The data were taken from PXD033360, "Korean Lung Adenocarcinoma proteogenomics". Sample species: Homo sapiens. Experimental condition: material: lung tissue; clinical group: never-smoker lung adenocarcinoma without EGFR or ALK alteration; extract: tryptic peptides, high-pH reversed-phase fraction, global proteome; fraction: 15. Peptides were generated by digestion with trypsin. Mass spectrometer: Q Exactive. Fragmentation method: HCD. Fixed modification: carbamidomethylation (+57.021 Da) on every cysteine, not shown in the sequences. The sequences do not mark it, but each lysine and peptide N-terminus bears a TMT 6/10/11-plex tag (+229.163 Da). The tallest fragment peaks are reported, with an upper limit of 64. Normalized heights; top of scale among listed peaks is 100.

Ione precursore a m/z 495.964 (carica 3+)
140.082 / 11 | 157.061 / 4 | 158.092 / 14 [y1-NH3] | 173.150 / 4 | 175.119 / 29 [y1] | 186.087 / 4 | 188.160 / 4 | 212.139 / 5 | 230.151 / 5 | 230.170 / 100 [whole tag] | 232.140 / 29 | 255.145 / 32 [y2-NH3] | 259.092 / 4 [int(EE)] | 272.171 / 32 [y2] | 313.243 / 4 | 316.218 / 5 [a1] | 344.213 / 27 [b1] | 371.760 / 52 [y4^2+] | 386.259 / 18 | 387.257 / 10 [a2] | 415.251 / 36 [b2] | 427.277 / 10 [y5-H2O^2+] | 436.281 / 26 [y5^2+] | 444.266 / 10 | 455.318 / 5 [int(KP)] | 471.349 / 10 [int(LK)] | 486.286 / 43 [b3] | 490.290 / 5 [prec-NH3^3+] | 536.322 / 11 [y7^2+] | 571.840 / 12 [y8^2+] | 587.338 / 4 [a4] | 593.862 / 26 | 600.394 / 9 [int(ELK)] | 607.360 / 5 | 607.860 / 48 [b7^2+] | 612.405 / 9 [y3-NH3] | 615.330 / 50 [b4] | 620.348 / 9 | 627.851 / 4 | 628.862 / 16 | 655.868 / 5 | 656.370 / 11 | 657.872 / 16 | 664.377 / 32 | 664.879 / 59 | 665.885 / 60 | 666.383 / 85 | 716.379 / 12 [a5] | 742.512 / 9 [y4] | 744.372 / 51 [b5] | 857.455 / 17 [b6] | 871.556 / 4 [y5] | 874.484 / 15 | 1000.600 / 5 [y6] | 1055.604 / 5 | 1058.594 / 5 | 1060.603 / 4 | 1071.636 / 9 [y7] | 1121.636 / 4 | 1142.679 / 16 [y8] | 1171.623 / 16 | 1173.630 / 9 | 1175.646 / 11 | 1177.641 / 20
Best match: NAAEELKPR
Conf.: 0.99
Elemental formula: C59[13C]8H114N16[15N]2O19
Share of listed intensity explained: 58%
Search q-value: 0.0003
Protein match: mRNA export factor RAE1 (RAE1, P78406)
Protein's organism: Homo sapiens
Observed mass: 1484.870 Da